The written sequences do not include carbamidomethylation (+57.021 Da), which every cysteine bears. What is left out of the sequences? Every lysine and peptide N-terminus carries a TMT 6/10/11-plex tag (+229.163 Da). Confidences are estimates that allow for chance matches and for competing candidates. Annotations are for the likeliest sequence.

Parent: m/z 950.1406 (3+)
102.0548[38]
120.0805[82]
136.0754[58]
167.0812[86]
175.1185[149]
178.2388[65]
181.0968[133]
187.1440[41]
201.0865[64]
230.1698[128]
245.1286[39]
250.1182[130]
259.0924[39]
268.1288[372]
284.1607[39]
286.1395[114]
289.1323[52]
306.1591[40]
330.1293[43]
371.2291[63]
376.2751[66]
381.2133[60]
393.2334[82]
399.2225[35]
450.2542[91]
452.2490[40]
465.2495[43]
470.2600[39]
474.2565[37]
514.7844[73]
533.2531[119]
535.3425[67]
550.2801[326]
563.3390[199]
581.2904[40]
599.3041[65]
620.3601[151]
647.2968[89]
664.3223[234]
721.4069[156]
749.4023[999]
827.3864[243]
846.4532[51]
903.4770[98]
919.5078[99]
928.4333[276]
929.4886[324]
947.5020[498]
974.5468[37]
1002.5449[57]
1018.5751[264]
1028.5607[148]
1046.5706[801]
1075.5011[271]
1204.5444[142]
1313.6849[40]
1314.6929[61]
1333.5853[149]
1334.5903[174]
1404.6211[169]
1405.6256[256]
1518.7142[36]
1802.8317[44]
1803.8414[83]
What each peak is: 102.0548 -> imm E | 120.0805 -> imm F | 136.0754 -> imm Y | 175.1185 -> y1 | 201.0865 -> int(AE) | 230.1698 -> whole tag | 245.1286 -> int(PF) | 259.0924 -> int(EE) | 268.1288 -> int(PST-H2O) | 284.1607 -> int(VPS) | 286.1395 -> int(PST) | 289.1323 -> y2-NH3 | 306.1591 -> y2 | 330.1293 -> int(AEE) | 393.2334 -> b1 | 399.2225 -> int(PSTI) | 450.2542 -> b2 | 470.2600 -> int(PSTIA) | 533.2531 -> y4-NH3 | 535.3425 -> a3 | 550.2801 -> y4 | 563.3390 -> b3 | 599.3041 -> int(PSTIAE) | 620.3601 -> b4 | 647.2968 -> y5-NH3 | 664.3223 -> y5 | 721.4069 -> a5 | 749.4023 -> b5 | 827.3864 -> y6 | 846.4532 -> b6 | 919.5078 -> a7 | 928.4333 -> y7 | 929.4886 -> b7-H2O | 947.5020 -> b7 | 1018.5751 -> a8 | 1028.5607 -> b8-H2O | 1046.5706 -> b8 | 1075.5011 -> y8 | 1204.5444 -> y9 | 1313.6849 -> b11-H2O | 1314.6929 -> b11-H2O M+1 | 1333.5853 -> y10 | 1334.5903 -> y10 M+1 | 1404.6211 -> y11 | 1405.6256 -> y11 M+1 | 1802.8317 -> y15 | 1803.8414 -> y15 M+1
Leading candidate: YGIGEPTVPSTIAEEFTYNPFMR [0.99]
Mods: only the fixed ones | Elemental formula: C128[13C]4H195N28[15N]O39S | Share of listed intensity explained: 88% | Bond coverage: 18 of 22 | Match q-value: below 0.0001 | Source protein: Hydroxyacylglutathione hydrolase, mitochondrial (IGFALS, A0ABI7WDT4) | Position in protein: 253-275 | Protein's organism: Felis catus | Neutral mass: 2847.400 Da | Order not shown by the fragments: P9-I12, P20-F21

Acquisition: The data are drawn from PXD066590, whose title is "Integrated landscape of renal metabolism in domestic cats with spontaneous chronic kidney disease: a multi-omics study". Biological source: Felis catus. Enzymatic digestion was performed using trypsin. Tandem mass spectra were obtained on Orbitrap Fusion Lumos.